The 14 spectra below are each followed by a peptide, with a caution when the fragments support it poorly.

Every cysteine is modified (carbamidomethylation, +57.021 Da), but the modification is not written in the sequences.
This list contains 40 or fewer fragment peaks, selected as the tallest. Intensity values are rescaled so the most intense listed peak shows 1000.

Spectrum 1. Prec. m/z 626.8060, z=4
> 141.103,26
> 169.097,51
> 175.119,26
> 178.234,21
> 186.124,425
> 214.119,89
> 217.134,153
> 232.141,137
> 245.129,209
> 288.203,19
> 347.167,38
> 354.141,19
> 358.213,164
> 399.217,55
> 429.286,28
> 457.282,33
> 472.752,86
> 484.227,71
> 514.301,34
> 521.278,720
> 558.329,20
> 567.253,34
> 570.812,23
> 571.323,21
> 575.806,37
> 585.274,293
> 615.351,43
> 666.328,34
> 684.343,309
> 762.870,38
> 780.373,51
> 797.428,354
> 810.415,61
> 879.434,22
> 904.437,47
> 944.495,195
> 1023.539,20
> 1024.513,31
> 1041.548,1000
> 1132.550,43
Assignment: ESHVNVNVTPTGHDLSSDTPEIR 0.90
PTMs: none; Monoisotopic mass: 2503.1939 Da; Backbone bonds with an ion: 12 of 22; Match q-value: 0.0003; Residues the ladder does not order: E1-H3, V4-N5, P10-H13, D14-L15, S16-D18, P20-E21
Labelled peaks:
* 780.373 = b7
* 904.437 = y8
* 1132.550 = y10
* 615.351 = y5
* 762.870 = y14++
* 666.328 = b6
* 514.301 = y4
* 567.253 = b5
* 175.119 = y1
* 879.434 = b8
* 354.141 = b3
* 288.203 = y2

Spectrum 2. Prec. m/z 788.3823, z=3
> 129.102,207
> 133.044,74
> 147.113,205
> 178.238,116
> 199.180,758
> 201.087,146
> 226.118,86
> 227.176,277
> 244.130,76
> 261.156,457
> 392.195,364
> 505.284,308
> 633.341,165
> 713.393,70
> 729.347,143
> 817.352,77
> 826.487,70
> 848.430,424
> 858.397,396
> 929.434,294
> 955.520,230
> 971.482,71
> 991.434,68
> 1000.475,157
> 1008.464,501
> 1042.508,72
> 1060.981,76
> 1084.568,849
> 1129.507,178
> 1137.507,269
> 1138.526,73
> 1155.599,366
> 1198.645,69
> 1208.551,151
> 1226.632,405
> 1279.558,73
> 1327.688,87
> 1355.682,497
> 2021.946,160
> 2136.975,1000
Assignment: LLDTNRLEEAAECSQQLMNK 0.99
PTMs: only the fixed ones; Monoisotopic mass: 2362.1257 Da; Backbone bonds with an ion: 15 of 19; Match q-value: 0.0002; Residues the ladder does not order: T4-R6, S14-Q15
Labelled peaks:
* 2136.975 = y18
* 1084.568 = b9
* 199.180 = a2
* 1008.464 = y8
* 1355.682 = b12
* 261.156 = y2
* 848.430 = y7
* 1226.632 = b11
* 1155.599 = b10
* 392.195 = y3
* 505.284 = y4
* 227.176 = b2
* 1137.507 = y9
* 955.520 = b8
* 129.102 = y1-H2O
* 147.113 = y1
* 633.341 = y5
* 2021.946 = y17
* 1208.551 = y10
* 201.087 = internal-EA
* 1327.688 = a12
* 817.352 = y14-NH3++
* 244.130 = y2-NH3
* 133.044 = immonium C(cam)
* 1279.558 = y11
* 826.487 = b7
* 713.393 = b6
* 1198.645 = a11
* 991.434 = y8-NH3

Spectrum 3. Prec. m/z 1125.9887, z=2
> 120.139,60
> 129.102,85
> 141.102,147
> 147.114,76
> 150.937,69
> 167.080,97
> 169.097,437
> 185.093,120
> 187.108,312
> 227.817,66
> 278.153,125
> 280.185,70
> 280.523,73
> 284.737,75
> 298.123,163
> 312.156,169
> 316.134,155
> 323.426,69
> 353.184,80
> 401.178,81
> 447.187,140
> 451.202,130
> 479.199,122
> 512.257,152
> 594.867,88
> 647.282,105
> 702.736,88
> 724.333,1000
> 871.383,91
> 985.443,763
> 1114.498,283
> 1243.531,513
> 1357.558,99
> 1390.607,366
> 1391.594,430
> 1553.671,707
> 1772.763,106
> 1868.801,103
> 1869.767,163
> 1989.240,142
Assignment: DVPAPSMYFEEGGFPDYAMK 0.99
PTMs: none; Monoisotopic mass: 2249.9649 Da; Backbone bonds with an ion: 11 of 19; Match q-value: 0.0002; Residues the ladder does not order: D1-P3, P5-M7, G12-F14, P15-D16, Y17-A18
Labelled peaks:
* 724.333 = y6
* 985.443 = y9
* 1553.671 = y13
* 1243.531 = y11
* 169.097 = internal-PA
* 1390.607 = y12
* 187.108 = a2
* 1114.498 = y10
* 312.156 = b3
* 298.123 = internal-PSM-H2O
* 316.134 = internal-PSM
* 512.257 = y4
* 141.102 = internal-PA-CO
* 447.187 = internal-PDYA
* 278.153 = y2
* 479.199 = internal-PSMY
* 185.093 = internal-PS
* 1868.801 = y16
* 167.080 = internal-PS-H2O
* 129.102 = y1-H2O
* 353.184 = internal-PAPS
* 147.114 = y1

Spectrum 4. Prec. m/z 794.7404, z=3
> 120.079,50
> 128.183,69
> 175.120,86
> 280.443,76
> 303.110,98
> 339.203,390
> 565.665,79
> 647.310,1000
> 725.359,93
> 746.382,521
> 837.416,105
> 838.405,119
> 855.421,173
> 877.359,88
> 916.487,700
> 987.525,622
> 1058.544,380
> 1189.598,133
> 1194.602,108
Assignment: GLGLDENGVPIQMAAGLVGQESAR 0.90
PTMs: none; Monoisotopic mass: 2381.2009 Da; Backbone bonds with an ion: 8 of 23; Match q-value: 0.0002; Residues the ladder does not order: G1-V9, P10-Q12, G16-L17, G19-A23
Labelled peaks:
* 647.310 = y6
* 916.487 = y9
* 987.525 = y10
* 746.382 = y7
* 339.203 = internal-PIQ
* 1058.544 = y11
* 855.421 = b9
* 1189.598 = y12
* 838.405 = b9-NH3
* 837.416 = b9-H2O
* 175.120 = y1

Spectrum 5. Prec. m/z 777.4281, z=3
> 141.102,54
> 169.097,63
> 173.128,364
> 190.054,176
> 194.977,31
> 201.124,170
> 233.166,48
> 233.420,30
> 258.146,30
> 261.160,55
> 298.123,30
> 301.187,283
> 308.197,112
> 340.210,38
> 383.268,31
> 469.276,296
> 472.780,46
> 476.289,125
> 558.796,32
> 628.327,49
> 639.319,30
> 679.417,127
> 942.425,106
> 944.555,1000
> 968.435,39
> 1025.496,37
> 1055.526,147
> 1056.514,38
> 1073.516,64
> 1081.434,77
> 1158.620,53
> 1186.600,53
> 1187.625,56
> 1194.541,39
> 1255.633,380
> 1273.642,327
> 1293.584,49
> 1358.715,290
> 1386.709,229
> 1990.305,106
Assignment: SILGDDRLTSGASLPAPPLPAPGK 0.90
PTMs: none; Monoisotopic mass: 2329.2642 Da; Backbone bonds with an ion: 7 of 23; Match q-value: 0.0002; Residues the ladder does not order: S1-I2, L3-A12, P15-P17, P18-L19, P20-A21, P22-K24
Labelled peaks:
* 944.555 = y10
* 1255.633 = b13-H2O
* 173.128 = a2
* 1273.642 = b13
* 469.276 = y5
* 301.187 = y3
* 1386.709 = b14
* 201.124 = b2
* 679.417 = y7
* 476.289 = internal-PAPPL
* 308.197 = internal-PPL
* 169.097 = internal-PA
* 141.102 = internal-PA-CO
* 1186.600 = b12
* 628.327 = b13-H2O++
* 472.780 = y10++
* 340.210 = y7++

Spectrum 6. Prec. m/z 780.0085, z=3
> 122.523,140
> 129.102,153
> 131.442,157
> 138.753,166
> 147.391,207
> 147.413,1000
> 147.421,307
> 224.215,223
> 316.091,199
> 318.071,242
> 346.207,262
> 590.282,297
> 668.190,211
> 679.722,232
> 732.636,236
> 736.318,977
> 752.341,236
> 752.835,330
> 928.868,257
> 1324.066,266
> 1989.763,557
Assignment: KWDDDDETVNRPMIKCDSN 0.60
Labelled peaks:
* 736.318 = y6

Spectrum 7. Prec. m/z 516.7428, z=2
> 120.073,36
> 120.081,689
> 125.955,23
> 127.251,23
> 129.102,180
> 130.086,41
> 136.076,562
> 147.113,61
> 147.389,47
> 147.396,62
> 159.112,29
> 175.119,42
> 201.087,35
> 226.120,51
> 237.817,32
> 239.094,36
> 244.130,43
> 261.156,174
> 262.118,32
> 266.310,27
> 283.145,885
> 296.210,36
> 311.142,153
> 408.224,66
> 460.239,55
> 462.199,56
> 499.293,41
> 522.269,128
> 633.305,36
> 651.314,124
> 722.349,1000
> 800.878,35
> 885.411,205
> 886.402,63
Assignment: FYAENFNK 0.99
PTMs: none; Monoisotopic mass: 1031.4712 Da; Backbone bonds with an ion: 7 of 7; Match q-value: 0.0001; Residues the ladder does not order: none
Labelled peaks:
* 722.349 = y6
* 283.145 = a2
* 120.081 = immonium F
* 136.076 = immonium Y
* 885.411 = y7
* 129.102 = y1-H2O
* 261.156 = y2
* 311.142 = b2
* 522.269 = y4
* 651.314 = y5
* 408.224 = y3
* 147.113 = y1
* 462.199 = internal-AENF
* 244.130 = y2-NH3
* 130.086 = y1-NH3
* 633.305 = y5-H2O
* 201.087 = internal-AE
* 262.118 = internal-NF

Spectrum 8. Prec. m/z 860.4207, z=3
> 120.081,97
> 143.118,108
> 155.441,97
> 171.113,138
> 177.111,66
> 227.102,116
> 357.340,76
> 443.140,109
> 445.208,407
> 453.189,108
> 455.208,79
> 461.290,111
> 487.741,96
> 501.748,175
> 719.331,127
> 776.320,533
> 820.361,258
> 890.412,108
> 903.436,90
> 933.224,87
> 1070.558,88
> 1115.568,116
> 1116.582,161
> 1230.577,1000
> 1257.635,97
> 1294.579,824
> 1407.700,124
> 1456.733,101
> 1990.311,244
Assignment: VAPDDDVPHLLLPETFTSYM[Oxidation]FR 0.60
Labelled peaks:
* 1230.577 = y10-CH4SO
* 1294.579 = y10
* 820.361 = y6
* 171.113 = b2
* 719.331 = y5
* 461.290 = internal-PHLL
* 443.140 = internal-PDDD
* 143.118 = a2
* 120.081 = immonium F
* 903.436 = y7-CH4SO

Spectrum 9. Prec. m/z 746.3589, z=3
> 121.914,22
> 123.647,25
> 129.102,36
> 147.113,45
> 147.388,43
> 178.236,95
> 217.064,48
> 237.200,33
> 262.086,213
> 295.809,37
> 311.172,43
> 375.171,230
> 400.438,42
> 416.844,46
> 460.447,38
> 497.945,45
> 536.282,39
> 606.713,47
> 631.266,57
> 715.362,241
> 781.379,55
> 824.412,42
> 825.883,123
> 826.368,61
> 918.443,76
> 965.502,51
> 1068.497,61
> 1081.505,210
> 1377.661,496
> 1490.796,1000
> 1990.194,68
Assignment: M[Oxidation]NLIVSADPAQYHNEYSLR 0.90
PTMs: oxidation on M1; Monoisotopic mass: 2236.0583 Da; Backbone bonds with an ion: 7 of 18; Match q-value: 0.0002; Residues the ladder does not order: M1-N2, I4-V5, S6-D8, P9-Q11, N14-R19
Labelled peaks:
* 1377.661 = y11
* 375.171 = b3
* 262.086 = b2
* 1081.505 = y8
* 825.883 = y14++
* 918.443 = y7
* 781.379 = y6
* 311.172 = b3-CH4SO

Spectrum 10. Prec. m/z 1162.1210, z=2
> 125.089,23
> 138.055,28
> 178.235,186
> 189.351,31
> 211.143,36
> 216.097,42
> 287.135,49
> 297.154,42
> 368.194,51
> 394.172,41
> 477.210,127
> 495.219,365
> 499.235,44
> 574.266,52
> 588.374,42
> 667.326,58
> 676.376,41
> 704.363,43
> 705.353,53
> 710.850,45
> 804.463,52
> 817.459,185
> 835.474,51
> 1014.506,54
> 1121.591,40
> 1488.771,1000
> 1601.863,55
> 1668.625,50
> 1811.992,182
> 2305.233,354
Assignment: QPANTPLIPAQAMSVTDLAASVK 0.90
PTMs: none; Monoisotopic mass: 2322.2253 Da; Backbone bonds with an ion: 6 of 22; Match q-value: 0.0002; Residues the ladder does not order: Q1-A3, N4-T5, P6-L7, P9-A12, M13-D17, L18-K23
Labelled peaks:
* 1488.771 = y15
* 495.219 = b5-NH3
* 817.459 = b8-H2O
* 1811.992 = y18
* 1601.863 = y16
* 705.353 = b7-NH3
* 368.194 = internal-PAQA
* 835.474 = b8
* 287.135 = internal-ANT
* 499.235 = internal-PAQAM
* 704.363 = b7-H2O
* 216.097 = internal-NT
* 297.154 = b3
* 588.374 = y6
* 394.172 = b4-NH3
* 1121.591 = y11
* 211.143 = internal-PL

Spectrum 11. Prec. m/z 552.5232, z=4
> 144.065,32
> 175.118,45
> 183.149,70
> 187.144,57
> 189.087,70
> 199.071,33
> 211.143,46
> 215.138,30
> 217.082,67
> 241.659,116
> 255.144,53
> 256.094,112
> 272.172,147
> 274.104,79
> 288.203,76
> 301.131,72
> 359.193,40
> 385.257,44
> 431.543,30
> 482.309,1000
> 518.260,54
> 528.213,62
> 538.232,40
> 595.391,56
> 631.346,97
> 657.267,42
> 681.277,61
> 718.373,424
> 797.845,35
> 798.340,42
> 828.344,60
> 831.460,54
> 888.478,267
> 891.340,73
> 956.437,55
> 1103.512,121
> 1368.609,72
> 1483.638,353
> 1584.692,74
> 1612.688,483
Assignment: YHNEHFKPPSMDELPIPR 0.99
PTMs: none; Monoisotopic mass: 2206.0630 Da; Backbone bonds with an ion: 11 of 17; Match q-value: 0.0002; Residues the ladder does not order: Y1-H2, N3-H5, P8-M11
Labelled peaks:
* 482.309 = y4
* 1612.688 = b13
* 1483.638 = b12
* 272.172 = y2
* 241.659 = y4++
* 1584.692 = a13
* 1368.609 = b11
* 301.131 = b2
* 183.149 = internal-LP-CO
* 528.213 = internal-PPSMD
* 681.277 = b5
* 828.344 = b6
* 595.391 = y5
* 956.437 = b7
* 255.144 = y2-NH3
* 211.143 = internal-LP
* 175.118 = y1
* 385.257 = y3
* 798.340 = b13-NH3++
* 538.232 = b13+++
* 797.845 = b13-H2O++

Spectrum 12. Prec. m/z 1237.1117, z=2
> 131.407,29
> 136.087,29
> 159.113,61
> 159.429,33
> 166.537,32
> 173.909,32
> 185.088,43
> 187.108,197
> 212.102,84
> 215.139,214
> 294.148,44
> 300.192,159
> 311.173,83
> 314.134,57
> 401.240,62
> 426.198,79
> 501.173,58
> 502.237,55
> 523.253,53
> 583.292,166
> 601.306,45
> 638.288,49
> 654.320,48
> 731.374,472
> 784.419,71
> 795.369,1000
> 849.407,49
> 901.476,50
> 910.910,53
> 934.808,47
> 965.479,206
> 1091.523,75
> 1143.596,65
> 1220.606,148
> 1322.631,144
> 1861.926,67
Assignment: SVITPDPNVDIDEIGIPDAFAM[Oxidation]K 0.90
PTMs: oxidation on M22; Monoisotopic mass: 2472.2094 Da; Backbone bonds with an ion: 8 of 22; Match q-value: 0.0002; Residues the ladder does not order: S1-V2, P5-I11, D12-I14, G15-I16, P17-D18, A19-A21, M22-K23
Labelled peaks:
* 795.369 = y7
* 731.374 = y7-CH4SO
* 215.139 = internal-IT
* 965.479 = y9
* 187.108 = b2
* 583.292 = y5
* 300.192 = b3
* 1322.631 = y12
* 212.102 = internal-PN
* 311.173 = internal-PNV
* 426.198 = internal-DPNV
* 401.240 = b4
* 159.113 = a2
* 314.134 = internal-TPD
* 523.253 = internal-PDPNV
* 901.476 = y9-CH4SO
* 294.148 = y2

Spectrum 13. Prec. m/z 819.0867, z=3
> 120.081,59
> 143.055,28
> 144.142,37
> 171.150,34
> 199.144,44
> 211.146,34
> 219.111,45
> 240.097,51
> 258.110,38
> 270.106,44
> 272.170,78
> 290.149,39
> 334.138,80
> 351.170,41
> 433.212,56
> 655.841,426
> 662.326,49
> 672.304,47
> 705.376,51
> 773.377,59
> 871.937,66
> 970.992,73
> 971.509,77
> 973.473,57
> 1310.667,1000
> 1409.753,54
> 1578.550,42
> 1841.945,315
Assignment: GTEQVVVDAFVPPRPPNTTSESK 0.60
Labelled peaks:
* 1310.667 = y12
* 655.841 = y12++
* 1841.945 = y17
* 970.992 = y18++
* 871.937 = y16++
* 120.081 = immonium F
* 433.212 = internal-VDAF
* 1409.753 = y13
* 705.376 = y13++
* 240.097 = internal-EQ-H2O
* 219.111 = internal-AF
* 199.144 = internal-VV
* 270.106 = b3-H2O
* 258.110 = internal-EQ
* 171.150 = internal-VV-CO

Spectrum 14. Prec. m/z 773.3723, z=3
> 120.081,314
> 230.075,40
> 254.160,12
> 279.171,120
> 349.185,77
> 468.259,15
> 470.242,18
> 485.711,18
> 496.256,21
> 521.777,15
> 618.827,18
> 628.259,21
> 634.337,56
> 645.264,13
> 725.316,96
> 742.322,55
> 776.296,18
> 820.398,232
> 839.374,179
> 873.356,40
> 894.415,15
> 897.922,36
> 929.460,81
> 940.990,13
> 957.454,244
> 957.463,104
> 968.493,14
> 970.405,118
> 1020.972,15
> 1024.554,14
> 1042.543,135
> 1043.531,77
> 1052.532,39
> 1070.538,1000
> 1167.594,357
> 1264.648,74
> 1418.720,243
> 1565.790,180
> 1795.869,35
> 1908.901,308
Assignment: RPAPPDADHLPPPGFNDNMFL 0.99
PTMs: none; Monoisotopic mass: 2317.0950 Da; Backbone bonds with an ion: 11 of 20; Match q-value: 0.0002; Residues the ladder does not order: R1-P2, A3-D6, A7-D8, P13-G14, N16-N18, F20-L21
Labelled peaks:
* 1070.538 = b10
* 1167.594 = b11
* 120.081 = immonium F
* 1908.901 = b18
* 957.454 = b9
* 1418.720 = b14
* 820.398 = b8
* 1565.790 = b15
* 1042.543 = a10
* 279.171 = y2
* 929.460 = a9
* 349.185 = internal-PPPG
* 1264.648 = b12
* 634.337 = b6
* 230.075 = internal-ND
* 1052.532 = b10-H2O
* 496.256 = internal-PPPGF
* 645.264 = internal-PGFNDN
* 254.160 = b2

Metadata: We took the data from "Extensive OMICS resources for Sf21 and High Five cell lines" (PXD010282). The study's record names Spodoptera frugiperda and Trichoplusia ni. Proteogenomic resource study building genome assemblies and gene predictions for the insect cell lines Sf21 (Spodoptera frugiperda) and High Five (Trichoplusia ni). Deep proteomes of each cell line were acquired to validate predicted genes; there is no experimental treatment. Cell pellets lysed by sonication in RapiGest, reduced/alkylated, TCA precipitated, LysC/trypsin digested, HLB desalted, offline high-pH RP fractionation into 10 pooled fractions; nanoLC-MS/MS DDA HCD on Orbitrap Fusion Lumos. Protein digestion was performed with trypsin. Note that fragments of known charge are reported as if singly charged.